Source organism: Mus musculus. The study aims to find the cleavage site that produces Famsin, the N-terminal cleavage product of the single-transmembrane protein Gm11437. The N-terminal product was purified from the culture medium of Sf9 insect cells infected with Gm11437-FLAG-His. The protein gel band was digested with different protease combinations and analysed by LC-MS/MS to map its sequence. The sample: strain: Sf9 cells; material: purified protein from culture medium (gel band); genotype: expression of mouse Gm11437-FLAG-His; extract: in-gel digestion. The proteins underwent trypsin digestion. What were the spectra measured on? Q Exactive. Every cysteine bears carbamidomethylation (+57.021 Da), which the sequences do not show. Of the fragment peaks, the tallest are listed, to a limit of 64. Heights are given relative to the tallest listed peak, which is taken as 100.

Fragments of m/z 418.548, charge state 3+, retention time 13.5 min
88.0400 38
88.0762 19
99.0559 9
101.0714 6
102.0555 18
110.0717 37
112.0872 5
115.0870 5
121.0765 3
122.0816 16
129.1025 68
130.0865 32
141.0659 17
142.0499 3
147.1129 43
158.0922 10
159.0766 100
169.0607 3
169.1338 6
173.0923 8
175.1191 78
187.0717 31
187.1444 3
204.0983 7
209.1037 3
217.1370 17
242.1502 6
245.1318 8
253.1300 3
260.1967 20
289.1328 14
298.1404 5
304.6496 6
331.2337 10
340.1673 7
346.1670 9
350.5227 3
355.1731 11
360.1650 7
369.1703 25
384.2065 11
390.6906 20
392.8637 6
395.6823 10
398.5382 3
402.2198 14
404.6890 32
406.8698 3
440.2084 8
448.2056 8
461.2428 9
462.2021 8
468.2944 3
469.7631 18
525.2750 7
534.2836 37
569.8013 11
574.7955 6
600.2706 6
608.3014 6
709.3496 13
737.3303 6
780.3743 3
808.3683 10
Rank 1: DAEQRGEHALK, 98%
Intensity explained: 51% | Bond coverage: 8 of 10 | Measured neutral mass: 1252.622 Da | Order taken from the database: Q4-R5, G6-E7
Fragment matches: y1 147.1129, y2 260.1967, y3 331.2337, y4 468.2944, y8²⁺ 469.7631, y9²⁺ 534.2836, y10²⁺ 569.8013, b2 187.0717, b5 600.2706, b8²⁺ 462.2021, y1-H2O 129.1025, y1-NH3 130.0865, y9-H2O²⁺ 525.2750, b2-H2O 169.0607, a1 88.0400, a2 159.0766, internal HA 209.1037, Q immonium 101.0714, E immonium 102.0555, H immonium 110.0717, R-NH3 immonium 112.0872